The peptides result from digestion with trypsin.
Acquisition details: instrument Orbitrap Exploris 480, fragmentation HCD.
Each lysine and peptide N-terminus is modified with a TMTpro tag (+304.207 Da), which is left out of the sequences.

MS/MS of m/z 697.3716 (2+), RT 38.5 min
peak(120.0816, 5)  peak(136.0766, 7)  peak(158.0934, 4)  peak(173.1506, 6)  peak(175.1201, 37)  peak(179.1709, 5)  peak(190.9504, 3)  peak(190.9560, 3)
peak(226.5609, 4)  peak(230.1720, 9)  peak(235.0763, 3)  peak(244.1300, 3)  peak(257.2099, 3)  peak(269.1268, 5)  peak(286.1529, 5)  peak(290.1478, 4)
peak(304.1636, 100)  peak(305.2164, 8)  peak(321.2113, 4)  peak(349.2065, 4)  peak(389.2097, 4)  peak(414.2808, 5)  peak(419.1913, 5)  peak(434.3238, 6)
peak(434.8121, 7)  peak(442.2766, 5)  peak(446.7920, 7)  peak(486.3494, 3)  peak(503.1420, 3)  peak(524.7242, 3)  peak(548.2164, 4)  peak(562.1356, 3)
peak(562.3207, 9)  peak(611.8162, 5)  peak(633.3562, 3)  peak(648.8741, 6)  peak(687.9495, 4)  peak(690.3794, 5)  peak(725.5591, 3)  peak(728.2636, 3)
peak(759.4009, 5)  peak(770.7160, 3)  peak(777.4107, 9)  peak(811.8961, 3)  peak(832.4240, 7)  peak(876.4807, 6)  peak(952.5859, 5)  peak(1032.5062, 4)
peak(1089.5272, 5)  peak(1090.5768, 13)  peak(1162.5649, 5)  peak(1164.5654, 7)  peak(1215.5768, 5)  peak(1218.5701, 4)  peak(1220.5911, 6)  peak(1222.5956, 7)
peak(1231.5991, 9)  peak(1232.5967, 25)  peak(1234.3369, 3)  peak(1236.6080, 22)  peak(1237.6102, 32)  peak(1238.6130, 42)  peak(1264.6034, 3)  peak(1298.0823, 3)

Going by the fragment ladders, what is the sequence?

The precursor m/z of 697.3716 at charge 2+ translates to a neutral mass of 1392.729 Da.

y-ion series, C-terminus onward, starting at 19.018 (water plus a proton):
y1 175.1201: +156.1023 = R
y2 304.1636: +129.0435 = E
y3 419.1913: +115.0277 = D
y? 832.4240: +413.2327 = an unread stretch
y? 1032.5062: +200.0822 = tentatively A + E, order unknown
Remaining mass between the last y ion and MH+: 361.23 = G with the terminal +304.21

With a proton (1.007) as the starting point, the b ladder from the N-terminus reads:
b? 562.3207: +561.3134 = tentatively A + W, or E + Q, after taking off the terminal +304.21, order unknown
b? 633.3562: +71.0355 = A
b? 690.3794: +57.0232 = G
b? 777.4107: +87.0313 = S
b? 876.4807: +99.0700 = V
b? 1090.5768: +214.0961 = tentatively D + V, order unknown
Last b -> MH+ - H2O (whole peptide): 285.15 = tentatively E + R, or V + W, order unknown

Across the two ladders, b 876.4807 to the complement of y 419.1913: 99.07 = V

Result: G{200.0822}AGSVVDER, incomplete where a mass is shown.

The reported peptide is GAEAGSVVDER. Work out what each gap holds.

The gap of 200.0822 is AE, calculated 200.080.
The whole peptide comes to 1392.717 Da, against 1392.729 measured.

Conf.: secure, 99%
Assigned peaks: [(158.0934, "y1-NH3"), (175.1201, "y1"), (244.1300, "internal GSV"), (286.1529, "y2-H2O"), (304.1636, "y2"), (305.2164, "cleaved tag"), (419.1913, "y3"), (562.3207, "b3"), (633.3562, "b4"), (690.3794, "b5"), (759.4009, "b6-H2O"), (777.4107, "b6"), (832.4240, "y8"), (876.4807, "b7"), (1032.5062, "y10"), (1090.5768, "b9")]